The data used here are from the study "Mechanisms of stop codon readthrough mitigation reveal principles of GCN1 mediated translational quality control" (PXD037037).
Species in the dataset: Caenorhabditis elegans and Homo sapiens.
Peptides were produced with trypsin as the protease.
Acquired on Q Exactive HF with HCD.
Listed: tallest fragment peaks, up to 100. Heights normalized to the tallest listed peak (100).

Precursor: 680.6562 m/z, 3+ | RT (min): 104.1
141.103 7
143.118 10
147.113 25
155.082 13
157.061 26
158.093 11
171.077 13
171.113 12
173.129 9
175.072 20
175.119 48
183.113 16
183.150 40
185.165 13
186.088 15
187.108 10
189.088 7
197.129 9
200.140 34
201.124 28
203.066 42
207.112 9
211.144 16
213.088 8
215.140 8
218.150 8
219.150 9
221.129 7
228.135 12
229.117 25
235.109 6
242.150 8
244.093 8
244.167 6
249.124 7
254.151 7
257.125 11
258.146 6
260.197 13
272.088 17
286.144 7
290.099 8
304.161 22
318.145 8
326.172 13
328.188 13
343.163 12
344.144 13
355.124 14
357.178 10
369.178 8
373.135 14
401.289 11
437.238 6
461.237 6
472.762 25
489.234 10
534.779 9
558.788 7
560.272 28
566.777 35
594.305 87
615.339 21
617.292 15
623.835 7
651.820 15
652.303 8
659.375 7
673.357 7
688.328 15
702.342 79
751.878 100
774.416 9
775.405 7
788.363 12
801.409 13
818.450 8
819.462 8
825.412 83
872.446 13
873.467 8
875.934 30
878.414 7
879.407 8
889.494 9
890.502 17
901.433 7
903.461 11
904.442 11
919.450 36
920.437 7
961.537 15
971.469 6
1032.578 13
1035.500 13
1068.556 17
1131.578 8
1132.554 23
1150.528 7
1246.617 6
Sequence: SDSTFVTDAGDREEELLR - secure, 99%
Modified residues: none
Molecular formula: C84H134N24O35
Calculated mass: 2038.9443 Da
Precursor error: +1.2 ppm
Intensity explained: 39%
Observed mass: 2038.947 Da
Residues the ladder does not order: S1-D2, G10-D11, R12-E13
Matched peaks: 158.09 is y1-NH3+, 175.07 is a2+, 175.12 is y1+, 203.07 is b2+, 244.09 is DAG internal, 272.09 is b3-H2O+, 290.10 is b3+, 373.14 is b4-H2O+, 401.29 is y3+, 472.76 is y7++, 558.79 is y9++, 594.31 is y10++, 651.82 is y11++, 659.38 is y5+, 702.34 is y12++, 751.88 is y13++, 825.41 is y14++, 875.93 is y15++, 919.45 is y16++
Probable co-eluting peptide: LDVAAFKPEELK, 2+, precursor 680.38. Ions: 147.11 is y1+, 229.12 is b2+, 260.20 is y2+, 328.19 is b3+, 615.34 is y5+, 890.50 is y7+, 961.54 is y8+, 1032.58 is y9+